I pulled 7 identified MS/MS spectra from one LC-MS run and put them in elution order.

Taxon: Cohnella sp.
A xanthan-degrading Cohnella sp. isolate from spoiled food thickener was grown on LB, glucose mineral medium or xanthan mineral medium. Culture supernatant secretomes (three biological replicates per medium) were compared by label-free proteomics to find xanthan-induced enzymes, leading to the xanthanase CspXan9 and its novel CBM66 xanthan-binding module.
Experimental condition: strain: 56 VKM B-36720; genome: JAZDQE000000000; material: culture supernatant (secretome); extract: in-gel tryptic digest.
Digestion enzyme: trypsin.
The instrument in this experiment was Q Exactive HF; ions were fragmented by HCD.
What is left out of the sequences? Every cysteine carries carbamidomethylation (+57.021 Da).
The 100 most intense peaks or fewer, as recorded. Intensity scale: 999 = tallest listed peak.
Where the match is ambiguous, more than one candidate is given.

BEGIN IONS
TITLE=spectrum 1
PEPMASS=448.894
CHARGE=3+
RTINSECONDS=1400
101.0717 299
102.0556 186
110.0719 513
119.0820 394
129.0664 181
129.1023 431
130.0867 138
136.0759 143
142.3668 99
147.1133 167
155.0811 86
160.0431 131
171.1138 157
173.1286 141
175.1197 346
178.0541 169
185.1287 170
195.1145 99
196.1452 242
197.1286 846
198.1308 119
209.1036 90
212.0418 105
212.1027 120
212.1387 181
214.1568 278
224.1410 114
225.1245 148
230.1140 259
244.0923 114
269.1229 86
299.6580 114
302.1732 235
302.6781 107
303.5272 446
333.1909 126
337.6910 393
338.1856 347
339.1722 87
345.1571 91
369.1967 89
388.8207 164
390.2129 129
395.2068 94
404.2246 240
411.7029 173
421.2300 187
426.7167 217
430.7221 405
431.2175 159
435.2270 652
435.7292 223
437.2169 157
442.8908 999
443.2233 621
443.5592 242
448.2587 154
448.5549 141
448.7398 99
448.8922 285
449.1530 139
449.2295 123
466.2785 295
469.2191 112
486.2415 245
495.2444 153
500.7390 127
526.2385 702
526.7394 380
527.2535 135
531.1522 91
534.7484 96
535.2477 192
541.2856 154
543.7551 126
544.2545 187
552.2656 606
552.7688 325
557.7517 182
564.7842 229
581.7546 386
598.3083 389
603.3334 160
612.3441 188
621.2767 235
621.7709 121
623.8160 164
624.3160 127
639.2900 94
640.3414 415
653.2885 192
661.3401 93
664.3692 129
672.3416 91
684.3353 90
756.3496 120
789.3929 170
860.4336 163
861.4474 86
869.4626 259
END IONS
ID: QINEADAHKYR
Posterior probability: 0.99
Fragment assignments: a1 (101.0717), imm E (102.0556), imm H (110.0719), imm Y (136.0759), y1 (175.1197), a2 (214.1568), b2-H2O (224.1410), b2-NH3 (225.1245), y4²⁺ (302.1732), y4²⁺ M+1 (302.6781), y5²⁺ (337.6910), y2 (338.1856), b3-NH3 (339.1722), y6²⁺ (395.2068), y7²⁺ (430.7221), prec-H2O³⁺ (442.8908), prec-H2O³⁺ M+1 (443.2233), prec-H2O³⁺ M+2 (443.5592), prec³⁺ (448.8922), prec³⁺ M+1 (449.2295), y3 (466.2785), y8-H2O²⁺ (486.2415), y8²⁺ (495.2444), y9-NH3²⁺ (543.7551), y9²⁺ (552.2656), y9²⁺ M+1 (552.7688), y4 (603.3334), b6-H2O (653.2885), y6 (789.3929), y7 (860.4336)

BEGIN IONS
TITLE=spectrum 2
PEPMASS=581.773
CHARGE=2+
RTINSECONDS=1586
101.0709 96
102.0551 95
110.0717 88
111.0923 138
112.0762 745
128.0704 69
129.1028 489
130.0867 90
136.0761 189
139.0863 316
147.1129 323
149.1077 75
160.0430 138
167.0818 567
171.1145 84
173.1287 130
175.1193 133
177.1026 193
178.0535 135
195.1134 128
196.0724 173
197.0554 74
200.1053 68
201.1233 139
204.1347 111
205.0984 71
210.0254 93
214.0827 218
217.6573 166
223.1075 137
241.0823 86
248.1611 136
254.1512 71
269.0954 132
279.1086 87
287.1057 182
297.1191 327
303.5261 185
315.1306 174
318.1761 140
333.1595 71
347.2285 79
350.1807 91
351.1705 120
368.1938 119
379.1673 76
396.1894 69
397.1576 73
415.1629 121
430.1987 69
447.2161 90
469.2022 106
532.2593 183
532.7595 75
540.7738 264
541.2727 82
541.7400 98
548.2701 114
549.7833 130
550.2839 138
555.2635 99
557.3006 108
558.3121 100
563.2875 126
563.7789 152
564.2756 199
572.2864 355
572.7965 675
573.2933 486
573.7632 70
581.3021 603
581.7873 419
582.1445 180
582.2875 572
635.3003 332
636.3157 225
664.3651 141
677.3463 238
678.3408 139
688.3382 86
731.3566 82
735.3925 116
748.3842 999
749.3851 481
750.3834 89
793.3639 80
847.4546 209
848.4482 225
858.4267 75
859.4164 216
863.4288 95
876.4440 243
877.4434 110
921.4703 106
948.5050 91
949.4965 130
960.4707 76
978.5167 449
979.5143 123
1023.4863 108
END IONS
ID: [Acetyl]-PM[Oxidation]QLSTENGK
Posterior probability: 0.99
Fragment assignments: imm Q (101.0709), imm E (102.0551), a1 (112.0762), y1-H2O (129.1028), y1-NH3 (130.0867), y1 (147.1129), y2 (204.1347), b2-CH4SO (223.1075), b2-H2O (269.0954), b2 (287.1057), y3 (318.1761), b3-H2O (397.1576), b3 (415.1629), y4-NH3 (430.1987), y4 (447.2161), y5 (548.2701), y6 (635.3003), y7-NH3 (731.3566), y7 (748.3842), y7 M+1 (749.3851), y7 M+2 (750.3834), y8-H2O (858.4267), y8-NH3 (859.4164), y8 (876.4440), y8 M+1 (877.4434), y9 (1023.4863)

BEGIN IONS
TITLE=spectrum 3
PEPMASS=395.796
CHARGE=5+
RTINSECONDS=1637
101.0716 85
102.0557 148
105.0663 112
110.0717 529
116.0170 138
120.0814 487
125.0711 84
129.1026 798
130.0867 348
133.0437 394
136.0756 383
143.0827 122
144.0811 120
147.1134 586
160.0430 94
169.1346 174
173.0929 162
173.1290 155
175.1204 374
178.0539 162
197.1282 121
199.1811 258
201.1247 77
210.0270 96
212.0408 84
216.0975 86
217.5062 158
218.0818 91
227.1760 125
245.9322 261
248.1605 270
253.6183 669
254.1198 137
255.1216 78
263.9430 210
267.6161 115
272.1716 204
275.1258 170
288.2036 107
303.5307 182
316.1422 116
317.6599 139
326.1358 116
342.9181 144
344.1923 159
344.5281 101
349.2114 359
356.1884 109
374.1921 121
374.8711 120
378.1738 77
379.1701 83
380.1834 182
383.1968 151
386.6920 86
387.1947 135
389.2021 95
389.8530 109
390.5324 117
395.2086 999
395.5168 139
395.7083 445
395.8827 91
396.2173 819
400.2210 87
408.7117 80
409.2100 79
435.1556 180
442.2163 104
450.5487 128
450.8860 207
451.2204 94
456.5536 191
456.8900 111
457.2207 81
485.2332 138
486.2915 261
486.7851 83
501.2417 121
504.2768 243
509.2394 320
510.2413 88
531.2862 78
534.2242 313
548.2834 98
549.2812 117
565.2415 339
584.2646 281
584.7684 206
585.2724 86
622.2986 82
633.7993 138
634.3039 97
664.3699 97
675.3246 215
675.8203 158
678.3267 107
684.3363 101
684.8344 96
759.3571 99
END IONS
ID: HHCVPVYHHVTVCTTK
Posterior probability: 0.99
Fragment assignments: imm H (110.0717), y1-H2O (129.1026), y1-NH3 (130.0867), imm C(cam) (133.0437), imm Y (136.0756), y1 (147.1134), b3²⁺ (218.0818), y2 (248.1605), b4²⁺ (267.6161), b2 (275.1258), b5²⁺ (316.1422), y3 (349.2114), internal-HHV (374.1921), b3 (435.1556), b11³⁺ (456.5536), b11³⁺ M+1 (456.8900), b11³⁺ M+2 (457.2207), y4 (509.2394), y4 M+1 (510.2413), b4 (534.2242), b9²⁺ (584.2646), b9²⁺ M+1 (584.7684), b9²⁺ M+2 (585.2724), b10²⁺ (633.7993), b10²⁺ M+1 (634.3039), b11-H2O²⁺ (675.3246), b11-H2O²⁺ M+1 (675.8203)

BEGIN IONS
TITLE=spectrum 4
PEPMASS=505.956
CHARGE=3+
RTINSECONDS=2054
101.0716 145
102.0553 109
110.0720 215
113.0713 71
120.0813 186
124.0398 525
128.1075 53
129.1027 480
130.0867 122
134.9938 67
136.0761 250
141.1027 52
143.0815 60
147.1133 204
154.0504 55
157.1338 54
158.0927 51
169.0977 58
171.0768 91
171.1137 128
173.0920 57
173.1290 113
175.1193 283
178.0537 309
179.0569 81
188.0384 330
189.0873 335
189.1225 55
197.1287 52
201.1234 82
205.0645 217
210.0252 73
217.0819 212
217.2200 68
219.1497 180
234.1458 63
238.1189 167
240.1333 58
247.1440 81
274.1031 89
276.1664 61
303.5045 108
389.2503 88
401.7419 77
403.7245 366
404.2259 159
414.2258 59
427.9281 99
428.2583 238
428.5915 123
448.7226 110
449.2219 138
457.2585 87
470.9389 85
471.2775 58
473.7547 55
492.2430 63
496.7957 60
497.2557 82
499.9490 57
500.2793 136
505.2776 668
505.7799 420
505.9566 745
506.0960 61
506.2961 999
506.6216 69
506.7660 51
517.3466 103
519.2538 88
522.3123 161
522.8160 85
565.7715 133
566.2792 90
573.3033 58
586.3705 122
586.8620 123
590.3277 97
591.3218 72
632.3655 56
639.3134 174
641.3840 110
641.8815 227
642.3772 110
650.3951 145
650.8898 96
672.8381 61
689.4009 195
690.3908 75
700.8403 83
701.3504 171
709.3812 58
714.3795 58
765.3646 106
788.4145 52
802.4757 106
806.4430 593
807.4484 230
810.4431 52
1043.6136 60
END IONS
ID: SEQKLQIGDKLTR
Posterior probability: 0.99
Fragment assignments: imm Q (101.0716), imm E (102.0553), y1-NH3 (158.0927), y1 (175.1193), a2 (189.0873), b2 (217.0819), y2 (276.1664), y3 (389.2503), y7²⁺ (401.7419), y8-NH3²⁺ (457.2585), prec-H2O³⁺ (499.9490), prec-NH3³⁺ (500.2793), prec³⁺ (505.9566), prec³⁺ M+1 (506.2961), y4 (517.3466), y9²⁺ (522.3123), y9²⁺ M+1 (522.8160), y10²⁺ (586.3705), y5 (632.3655), y11-H2O²⁺ (641.3840), y11-NH3²⁺ (641.8815), y11-NH3²⁺ M+1 (642.3772), y11²⁺ (650.3951), y6 (689.4009), b6 (714.3795), y7 (802.4757), b7-NH3 (810.4431), y9 (1043.6136)

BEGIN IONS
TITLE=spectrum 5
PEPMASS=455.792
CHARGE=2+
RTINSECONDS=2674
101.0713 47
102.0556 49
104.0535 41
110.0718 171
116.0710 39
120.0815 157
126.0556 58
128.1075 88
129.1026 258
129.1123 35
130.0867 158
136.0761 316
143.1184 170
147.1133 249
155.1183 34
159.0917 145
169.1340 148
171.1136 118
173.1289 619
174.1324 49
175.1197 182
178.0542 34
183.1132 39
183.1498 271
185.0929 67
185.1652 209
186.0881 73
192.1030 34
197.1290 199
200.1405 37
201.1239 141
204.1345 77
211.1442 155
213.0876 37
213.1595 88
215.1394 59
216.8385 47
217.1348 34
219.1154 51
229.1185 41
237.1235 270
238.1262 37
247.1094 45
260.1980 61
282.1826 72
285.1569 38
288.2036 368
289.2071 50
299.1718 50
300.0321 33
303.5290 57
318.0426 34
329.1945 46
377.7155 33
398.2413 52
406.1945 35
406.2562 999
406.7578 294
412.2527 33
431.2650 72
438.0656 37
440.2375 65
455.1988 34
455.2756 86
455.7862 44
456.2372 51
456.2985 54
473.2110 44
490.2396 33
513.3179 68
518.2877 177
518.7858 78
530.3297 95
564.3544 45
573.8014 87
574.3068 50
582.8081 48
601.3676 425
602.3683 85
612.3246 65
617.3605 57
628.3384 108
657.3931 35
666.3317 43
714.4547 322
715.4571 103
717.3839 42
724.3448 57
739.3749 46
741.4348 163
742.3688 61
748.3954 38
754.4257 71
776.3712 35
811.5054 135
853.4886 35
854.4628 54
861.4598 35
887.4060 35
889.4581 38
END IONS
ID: VPLAVNIGK
Posterior probability: 0.99
Fragment assignments: y1-H2O (129.1026), y1-NH3 (130.0867), y1 (147.1133), a2 (169.1340), b2 (197.1290), y2 (204.1345), internal-PLA (282.1826), internal-AVN (285.1569), internal-LAVN (398.2413), y8²⁺ (406.2562), y8²⁺ M+1 (406.7578), y4 (431.2650), y5 (530.3297), y6 (601.3676), y6 M+1 (602.3683), y7 (714.4547), y7 M+1 (715.4571), y8 (811.5054)

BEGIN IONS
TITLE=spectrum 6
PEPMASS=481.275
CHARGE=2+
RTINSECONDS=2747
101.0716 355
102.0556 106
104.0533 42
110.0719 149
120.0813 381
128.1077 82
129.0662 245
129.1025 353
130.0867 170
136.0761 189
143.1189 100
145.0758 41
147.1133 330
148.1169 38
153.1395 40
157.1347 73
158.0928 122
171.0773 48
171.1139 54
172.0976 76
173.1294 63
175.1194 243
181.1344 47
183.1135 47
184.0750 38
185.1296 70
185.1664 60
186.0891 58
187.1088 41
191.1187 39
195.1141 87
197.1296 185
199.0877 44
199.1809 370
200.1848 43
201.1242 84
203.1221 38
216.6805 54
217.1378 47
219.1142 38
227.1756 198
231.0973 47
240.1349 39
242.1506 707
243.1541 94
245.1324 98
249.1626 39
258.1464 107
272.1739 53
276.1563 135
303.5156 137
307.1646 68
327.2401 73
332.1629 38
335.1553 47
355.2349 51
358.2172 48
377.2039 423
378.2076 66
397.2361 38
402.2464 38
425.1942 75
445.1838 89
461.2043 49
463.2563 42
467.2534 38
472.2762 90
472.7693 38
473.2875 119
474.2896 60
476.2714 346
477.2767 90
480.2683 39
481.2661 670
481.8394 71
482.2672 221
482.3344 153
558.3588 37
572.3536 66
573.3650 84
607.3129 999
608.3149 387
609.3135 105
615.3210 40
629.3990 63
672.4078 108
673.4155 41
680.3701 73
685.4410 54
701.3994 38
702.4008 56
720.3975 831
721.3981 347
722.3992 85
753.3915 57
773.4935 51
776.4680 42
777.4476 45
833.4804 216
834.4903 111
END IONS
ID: GALLMVTEK
Posterior probability: 0.99
Fragment assignments: a2 (101.0716), imm E (102.0556), imm M (104.0533), b2 (129.0662), y1-H2O (129.1025), y1-NH3 (130.0867), y1 (147.1133), y1 M+1 (148.1169), internal-AL-CO (157.1347), internal-VT-CO (173.1294), internal-VT-H2O (183.1135), internal-AL (185.1296), internal-LL-CO (199.1809), internal-LL-CO M+1 (200.1848), internal-VT (201.1242), internal-LM-CO (217.1378), internal-LL (227.1756), internal-TE (231.0973), b3 (242.1506), b3 M+1 (243.1541), internal-LM (245.1324), y2-H2O (258.1464), y2 (276.1563), a4 (327.2401), internal-MVT (332.1629), b4 (355.2349), internal-LLM (358.2172), y3 (377.2039), y3 M+1 (378.2076), internal-MVTE (461.2043), y4 (476.2714), y4 M+1 (477.2767), y5 (607.3129), y5 M+1 (608.3149), y5 M+2 (609.3135), y6 (720.3975), y6 M+1 (721.3981), y6 M+2 (722.3992), y7 (833.4804), y7 M+1 (834.4903)

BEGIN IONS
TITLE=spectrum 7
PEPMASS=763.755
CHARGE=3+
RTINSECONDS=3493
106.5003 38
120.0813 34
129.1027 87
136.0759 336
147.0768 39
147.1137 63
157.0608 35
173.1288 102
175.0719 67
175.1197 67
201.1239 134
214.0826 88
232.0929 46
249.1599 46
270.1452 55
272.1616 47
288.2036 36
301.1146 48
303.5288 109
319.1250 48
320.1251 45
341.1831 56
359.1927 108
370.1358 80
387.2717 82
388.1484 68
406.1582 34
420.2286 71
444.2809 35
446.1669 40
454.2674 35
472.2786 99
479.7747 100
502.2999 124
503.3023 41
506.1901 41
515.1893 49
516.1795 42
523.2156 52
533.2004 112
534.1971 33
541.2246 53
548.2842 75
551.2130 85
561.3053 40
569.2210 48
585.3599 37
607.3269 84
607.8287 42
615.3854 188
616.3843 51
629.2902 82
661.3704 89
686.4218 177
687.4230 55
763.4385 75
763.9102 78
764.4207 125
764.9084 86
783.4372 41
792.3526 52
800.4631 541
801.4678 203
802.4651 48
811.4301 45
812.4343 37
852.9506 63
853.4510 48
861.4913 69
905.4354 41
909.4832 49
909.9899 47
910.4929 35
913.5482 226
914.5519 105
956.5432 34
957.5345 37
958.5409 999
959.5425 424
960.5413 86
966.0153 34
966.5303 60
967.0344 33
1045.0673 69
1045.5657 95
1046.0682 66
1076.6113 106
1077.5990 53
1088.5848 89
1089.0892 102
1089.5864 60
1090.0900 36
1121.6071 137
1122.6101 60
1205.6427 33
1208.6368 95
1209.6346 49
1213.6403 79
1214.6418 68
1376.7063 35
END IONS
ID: ISSALIKQDQEYINALDVLR
Posterior probability: 0.99
Fragment assignments: imm Y (136.0759), a2 (173.1288), y1 (175.1197), b2 (201.1239), b3-H2O (270.1452), internal-SAL (272.1616), y2 (288.2036), b4-H2O (341.1831), b4 (359.1927), y3 (387.2717), a5 (444.2809), b5-H2O (454.2674), b5 (472.2786), y4 (502.2999), y4 M+1 (503.3023), b6 (585.3599), b11²⁺ (607.3269), b11²⁺ M+1 (607.8287), y5 (615.3854), y5 M+1 (616.3843), y6 (686.4218), y6 M+1 (687.4230), y7-NH3 (783.4372), y7 (800.4631), y7 M+1 (801.4678), y7 M+2 (802.4651), y14²⁺ (852.9506), y14²⁺ M+1 (853.4510), y15²⁺ (909.4832), y15²⁺ M+1 (909.9899), y15²⁺ M+2 (910.4929), y8 (913.5482), y8 M+1 (914.5519), b9 (956.5432), y16-NH3²⁺ (957.5345), y18²⁺ (1045.0673), y18²⁺ M+1 (1045.5657), y18²⁺ M+2 (1046.0682), y9 (1076.6113), y19²⁺ (1088.5848), y19²⁺ M+1 (1089.0892), y19²⁺ M+2 (1089.5864), y19²⁺ M+3 (1090.0900), y10 (1205.6427), b11 (1213.6403), b11 M+1 (1214.6418), b12 (1376.7063)
Apparently also in the isolation window: SSGSSYPSLLQCLK, 2+, precursor 763.88. Ions: y1 (147.1137), b2 (175.0719), b3 (232.0929), b4 (319.1250), b5 (406.1582), y3 (420.2286), y4 (548.2842), b6 (569.2210), y5 (661.3704), y7 (861.4913), y8 (958.5409), y9 (1121.6071), y10 (1208.6368)